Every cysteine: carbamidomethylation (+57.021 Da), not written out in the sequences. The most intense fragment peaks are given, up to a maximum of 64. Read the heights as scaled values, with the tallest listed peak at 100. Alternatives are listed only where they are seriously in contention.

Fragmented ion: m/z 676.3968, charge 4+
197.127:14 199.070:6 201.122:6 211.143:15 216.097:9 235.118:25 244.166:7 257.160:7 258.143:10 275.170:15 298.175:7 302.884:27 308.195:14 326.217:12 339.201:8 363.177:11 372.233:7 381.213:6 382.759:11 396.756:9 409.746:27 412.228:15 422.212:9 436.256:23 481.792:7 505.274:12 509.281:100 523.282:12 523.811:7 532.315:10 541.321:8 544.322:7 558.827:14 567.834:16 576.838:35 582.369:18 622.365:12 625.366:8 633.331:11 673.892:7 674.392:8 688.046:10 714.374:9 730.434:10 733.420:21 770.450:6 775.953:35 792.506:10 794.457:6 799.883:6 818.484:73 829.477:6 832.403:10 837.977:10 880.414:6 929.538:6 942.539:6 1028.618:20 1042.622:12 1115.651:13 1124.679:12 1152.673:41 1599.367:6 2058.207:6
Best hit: SKRPIPISTTAPPIQSPLPVIPHQK
How sure: 99%
Mods: none
Chemical formula: C124H208N34O33
Matched intensity: 75%
Bonds covered: 15 of 24
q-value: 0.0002
Protein: LIM domain-binding protein 3 (Ldb3, Q9JKS4)
Position in protein: 83-107
Precursor neutral mass: 2701.558 Da
Marked peaks: y4 at 509.281 | y7 at 818.484 | b11 at 1152.673 | b11^2+ at 576.838 | y14^2+ at 775.953 | y7^2+ at 409.746 | int PH at 235.118 | int PPIQ at 436.256 | y9 at 1028.618 | b5 at 582.369 | b11-18^2+ at 567.834 | int PI at 211.143 | y3 at 412.228 | y2 at 275.170 | int PV at 197.127 | int PIP at 308.195 | y10 at 1115.651 | int PPIQS at 523.282 | y5 at 622.365 | a11 at 1124.679 | int PHQ at 363.177 | b7 at 792.506 | y2-17 at 258.143 | b16^2+ at 837.977 | b10-18^2+ at 532.315 | b14^2+ at 730.434 | b7^2+ at 396.756 | int QS at 216.097 | b10^2+ at 541.321 | b12^2+ at 625.366 | b13^2+ M+1 at 674.392 | int PIQ at 339.201 | y2-18 at 257.160 | b3 at 372.233 | b9-18^2+ at 481.792 | int PIS at 298.175 | int PVIPH at 544.322 | b13^2+ at 673.892 | b15^2+ at 794.457 | int IS at 201.122

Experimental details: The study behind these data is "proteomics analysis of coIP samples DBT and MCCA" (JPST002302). Species: Mus musculus. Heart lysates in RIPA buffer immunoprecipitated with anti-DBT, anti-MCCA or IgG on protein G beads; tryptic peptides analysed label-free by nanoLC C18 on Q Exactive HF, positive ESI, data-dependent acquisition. Conditions of this sample: genotype: wild type; treatment: anti-DBT antibody pull-down. Digestion protease: trypsin. Frag. method: HCD.